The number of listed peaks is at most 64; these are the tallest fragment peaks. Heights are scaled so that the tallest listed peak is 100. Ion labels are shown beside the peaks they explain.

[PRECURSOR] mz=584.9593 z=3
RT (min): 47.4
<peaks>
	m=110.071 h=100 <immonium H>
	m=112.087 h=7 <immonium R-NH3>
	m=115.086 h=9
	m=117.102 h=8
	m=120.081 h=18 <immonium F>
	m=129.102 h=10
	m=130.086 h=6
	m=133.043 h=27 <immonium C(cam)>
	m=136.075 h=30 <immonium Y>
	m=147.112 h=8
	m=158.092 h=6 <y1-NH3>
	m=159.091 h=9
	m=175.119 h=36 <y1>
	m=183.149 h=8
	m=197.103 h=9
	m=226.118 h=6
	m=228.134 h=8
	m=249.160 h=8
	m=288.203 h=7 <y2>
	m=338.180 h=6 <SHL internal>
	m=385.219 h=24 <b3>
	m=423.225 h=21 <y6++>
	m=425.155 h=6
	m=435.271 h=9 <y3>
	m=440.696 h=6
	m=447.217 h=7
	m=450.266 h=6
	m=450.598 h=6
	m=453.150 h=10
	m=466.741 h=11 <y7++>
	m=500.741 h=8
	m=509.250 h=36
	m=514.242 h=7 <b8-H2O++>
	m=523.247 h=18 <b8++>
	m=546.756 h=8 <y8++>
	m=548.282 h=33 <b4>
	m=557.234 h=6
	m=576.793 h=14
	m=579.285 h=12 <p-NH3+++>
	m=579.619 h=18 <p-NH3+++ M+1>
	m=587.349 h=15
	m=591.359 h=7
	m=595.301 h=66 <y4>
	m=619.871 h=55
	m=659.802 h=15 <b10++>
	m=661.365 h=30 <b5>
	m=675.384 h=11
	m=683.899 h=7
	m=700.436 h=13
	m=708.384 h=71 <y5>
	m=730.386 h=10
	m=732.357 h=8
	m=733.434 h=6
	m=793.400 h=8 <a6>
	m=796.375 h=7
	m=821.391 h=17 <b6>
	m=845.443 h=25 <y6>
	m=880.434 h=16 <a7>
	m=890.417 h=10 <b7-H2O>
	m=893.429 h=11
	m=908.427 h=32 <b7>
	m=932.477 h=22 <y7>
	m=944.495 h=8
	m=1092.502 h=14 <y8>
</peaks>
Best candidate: RIDYLC[Carbamidomethyl]SHLC[Carbamidomethyl]FLR, probability 0.99
Modifications: carbamidomethylation on C6 and carbamidomethylation on C10 | Theoretical neutral mass: 1751.8600 Da | Explained intensity: 67% | Neutral mass: 1751.856 Da | Order taken from the database: R1-D3

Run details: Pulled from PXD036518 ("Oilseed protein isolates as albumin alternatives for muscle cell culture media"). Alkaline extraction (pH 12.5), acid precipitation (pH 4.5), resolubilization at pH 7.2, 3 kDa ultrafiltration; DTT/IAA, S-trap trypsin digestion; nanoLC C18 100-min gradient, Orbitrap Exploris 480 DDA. The sample: organism: Brassica napus; material: rapeseed protein isolate; extract: alkaline extraction, acid precipitation, soluble at pH 7.2, ultrafiltration 3 kDa. Proteins were cut into peptides with trypsin. Tandem mass spectra were obtained on Orbitrap Exploris 480 by means of HCD fragmentation.